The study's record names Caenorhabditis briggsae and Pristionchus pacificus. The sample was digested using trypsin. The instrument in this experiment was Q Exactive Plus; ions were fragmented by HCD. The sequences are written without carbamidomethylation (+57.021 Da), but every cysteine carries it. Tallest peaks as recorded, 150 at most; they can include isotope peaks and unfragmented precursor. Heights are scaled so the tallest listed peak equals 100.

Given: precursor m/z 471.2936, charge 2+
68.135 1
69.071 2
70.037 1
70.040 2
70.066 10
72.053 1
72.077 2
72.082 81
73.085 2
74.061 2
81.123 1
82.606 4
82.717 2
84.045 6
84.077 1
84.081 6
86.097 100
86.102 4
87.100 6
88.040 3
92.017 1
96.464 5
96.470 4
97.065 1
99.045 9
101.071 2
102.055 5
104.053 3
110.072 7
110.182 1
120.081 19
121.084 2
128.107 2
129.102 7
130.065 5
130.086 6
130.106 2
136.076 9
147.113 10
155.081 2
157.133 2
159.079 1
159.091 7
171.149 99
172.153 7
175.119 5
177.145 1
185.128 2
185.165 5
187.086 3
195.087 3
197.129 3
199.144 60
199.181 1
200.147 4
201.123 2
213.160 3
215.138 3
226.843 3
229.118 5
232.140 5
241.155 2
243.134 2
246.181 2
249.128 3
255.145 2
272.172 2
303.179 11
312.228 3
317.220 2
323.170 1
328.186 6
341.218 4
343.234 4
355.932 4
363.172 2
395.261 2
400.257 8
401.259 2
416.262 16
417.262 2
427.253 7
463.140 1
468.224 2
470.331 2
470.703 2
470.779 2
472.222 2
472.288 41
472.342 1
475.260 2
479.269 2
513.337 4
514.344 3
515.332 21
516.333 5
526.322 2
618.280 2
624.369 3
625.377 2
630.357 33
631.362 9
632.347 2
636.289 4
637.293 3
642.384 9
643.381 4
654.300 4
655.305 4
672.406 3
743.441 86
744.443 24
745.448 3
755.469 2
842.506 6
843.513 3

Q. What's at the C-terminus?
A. The residue is arginine (R).

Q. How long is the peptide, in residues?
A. Residue count: 9.

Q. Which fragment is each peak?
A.
| m/z | ion |
|---|---|
| 86.10 | immonium L/I |
| 171.15 | a2 |
| 743.44 | y7 |
| 72.08 | immonium V |
| 199.14 | b2 |
| 630.36 | y6 |
| 744.44 | y7+i |
| 515.33 | y5 |
| 416.26 | y4 |
| 303.18 | y3 |
| 631.36 | y6+i |
| 172.15 | a2+i |
| 427.25 | b4 |
| 842.51 | y8 |
| 328.19 | VLD internal |
| 87.10 | immonium L/I+i |
| 232.14 | y2 |
| 229.12 | LD internal |
| 516.33 | y5+i |
| 185.17 | VL-CO internal |
| 175.12 | y1 |
| 200.15 | b2+i |
| 341.22 | VLAG internal |
| 843.51 | y8+i |
| 745.45 | y7+2i |
| 88.04 | immonium D |
| 312.23 | b3 |
| 213.16 | VL internal |
| 185.13 | LA internal |
| 417.26 | y4+i |
| 73.09 | immonium V+i |
| 526.32 | b5 |
| 201.12 | LD-CO internal |
| 157.13 | LA-CO internal |

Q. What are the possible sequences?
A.
* VVLDVLAGR (confidence 0.99)